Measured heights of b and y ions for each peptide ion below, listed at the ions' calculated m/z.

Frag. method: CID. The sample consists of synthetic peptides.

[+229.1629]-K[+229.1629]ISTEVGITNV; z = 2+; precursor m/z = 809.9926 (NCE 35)
333.177  3 [y3]
503.282  1 [y5]
509.321  16 [b5^2]
558.855  23 [b6^2]
587.428  70 [b1]
602.351  3 [y6]
643.908  82 [b8^2]
694.432  63 [b9^2]
700.512  4 [b2]
731.393  1 [y7]
751.453  100 [b10^2]
787.544  15 [b3]
888.592  2 [b4]
1017.634  12 [b5]
1116.703  16 [b6]
1173.724  6 [b7]
1286.808  15 [b8]
1387.856  3 [b9]

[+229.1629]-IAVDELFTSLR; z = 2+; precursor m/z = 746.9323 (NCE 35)
343.254  30 [b1]
375.235  3 [y3]
414.291  27 [b2]
476.283  6 [y4]
513.360  18 [b3]
623.351  6 [y5]
628.387  100 [b4]
736.435  23 [y6]
757.429  26 [b5]
865.478  88 [y7]
870.513  32 [b6]
980.505  26 [y8]
1017.582  17 [b7]
1079.573  22 [y9]
1118.630  9 [b8]
1150.610  73 [y10]
1205.661  5 [b9]
1318.746  5 [b10]

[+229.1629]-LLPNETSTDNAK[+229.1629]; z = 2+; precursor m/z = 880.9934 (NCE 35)
343.254  43 [b1]
376.276  19 [y1]
432.735  2 [y6^2]
447.313  9 [y2]
456.338  67 [b2]
561.356  85 [y3]
604.801  2 [y9^2]
653.328  5 [y10^2]
667.434  6 [b4]
676.383  14 [y4]
709.870  12 [y11^2]
777.430  9 [y5]
796.477  18 [b5]
864.462  14 [y6]
897.524  4 [b6]
965.510  21 [y7]
984.556  5 [b7]
1085.604  6 [b8]
1094.553  7 [y8]
1200.631  67 [b9]
1208.596  5 [y9]
1305.648  100 [y10]
1314.674  6 [b10]
1385.711  6 [b11]
1418.732  18 [y11]

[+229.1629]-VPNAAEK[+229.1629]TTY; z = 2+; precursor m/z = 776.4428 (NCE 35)
329.239  32 [b1]
540.334  2 [b3]
584.858  8 [b7^2]
611.371  4 [b4]
612.327  15 [y9^2]
635.382  9 [b8^2]
682.409  2 [b5]
685.906  26 [b9^2]
741.434  10 [y4]
811.451  6 [b6]
870.477  5 [y5]
941.514  8 [y6]
1012.551  6 [y7]
1126.594  2 [y8]
1223.647  100 [y9]

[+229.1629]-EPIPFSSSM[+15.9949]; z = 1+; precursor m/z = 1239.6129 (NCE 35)
359.213  9 [b1]
427.149  2 [y4]
456.266  13 [b2]
569.350  100 [b3]
666.402  2 [b4]
671.271  62 [y6]
784.355  1 [y7]
813.471  35 [b5]
881.407  56 [y8]
900.503  27 [b6]
987.535  24 [b7]
1074.567  34 [b8]

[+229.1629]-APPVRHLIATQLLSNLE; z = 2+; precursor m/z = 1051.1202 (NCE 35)
301.207  2 [b1]
495.313  1 [b3]
557.358  4 [b8^2]
575.304  1 [y5]
592.877  4 [b9^2]
594.381  1 [b4]
643.401  6 [b10^2]
688.388  1 [y6]
707.430  24 [b11^2]
750.482  6 [b5]
754.433  30 [y13^2]
763.972  33 [b12^2]
803.967  3 [y14^2]
816.446  3 [y7]
820.514  27 [b13^2]
852.494  29 [y15^2]
864.030  13 [b14^2]
887.541  6 [b6]
901.020  27 [y16^2]
917.494  7 [y8]
921.052  71 [b15^2]
977.594  100 [b16^2]
988.531  6 [y9]
1000.625  13 [b7]
1101.615  2 [y10]
1113.709  11 [b8]
1184.747  6 [b9]
1214.699  2 [y11]
1285.794  3 [b10]
1351.758  2 [y12]
1413.853  5 [b11]
1507.859  1 [y13]
1526.937  5 [b12]
1640.021  2 [b13]
1703.980  2 [y15]
1801.033  10 [y16]

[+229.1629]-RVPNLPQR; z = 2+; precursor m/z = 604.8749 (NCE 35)
175.119  33 [y1]
303.178  7 [y2]
314.182  9 [y5^2]
348.721  2 [b4^2]
362.709  3 [y6^2]
386.271  71 [b1]
400.230  35 [y3]
405.263  6 [b5^2]
412.243  9 [y7^2]
453.790  10 [b6^2]
485.340  35 [b2]
513.314  16 [y4]
517.819  63 [b7^2]
582.393  69 [b3]
627.357  7 [y5]
696.435  18 [b4]
724.410  93 [y6]
809.519  33 [b5]
823.478  100 [y7]
906.572  28 [b6]
1034.631  84 [b7]

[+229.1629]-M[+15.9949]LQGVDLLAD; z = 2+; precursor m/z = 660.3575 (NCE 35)
318.166  18 [y3]
377.206  9 [b1]
546.277  36 [y5]
618.348  27 [b3]
645.345  18 [y6]
702.367  9 [y7]
774.438  64 [b5]
889.465  45 [b6]
1002.549  100 [b7]
1115.633  18 [b8]

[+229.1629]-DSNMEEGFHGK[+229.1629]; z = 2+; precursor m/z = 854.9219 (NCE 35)
345.197  36 [b1]
376.276  24 [y1]
387.727  3 [y5^2]
432.229  10 [b2]
433.297  77 [y2]
516.769  3 [y7^2]
546.272  38 [b3]
570.356  72 [y3]
582.289  4 [y8^2]
638.777  5 [b9^2]
667.288  2 [b10^2]
677.313  31 [b4]
682.827  34 [y10^2]
717.424  23 [y4]
774.446  95 [y5]
806.355  100 [b5]
903.489  59 [y6]
935.398  78 [b6]
992.419  29 [b7]
1032.531  33 [y7]
1139.488  48 [b8]
1163.572  17 [y8]
1276.547  50 [b9]
1277.615  18 [y9]
1333.568  19 [b10]
1364.647  35 [y10]

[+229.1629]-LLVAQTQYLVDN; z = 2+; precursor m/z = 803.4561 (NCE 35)
343.254  5 [b1]
347.156  9 [y3]
456.338  18 [b2]
460.240  14 [y4]
555.407  68 [b3]
623.304  32 [y5]
626.444  23 [b4]
751.362  9 [y6]
754.502  59 [b5]
852.410  18 [y7]
855.550  18 [b6]
980.468  9 [y8]
983.609  100 [b7]
1051.505  27 [y9]
1146.672  77 [b8]
1150.574  5 [y10]
1259.756  45 [b9]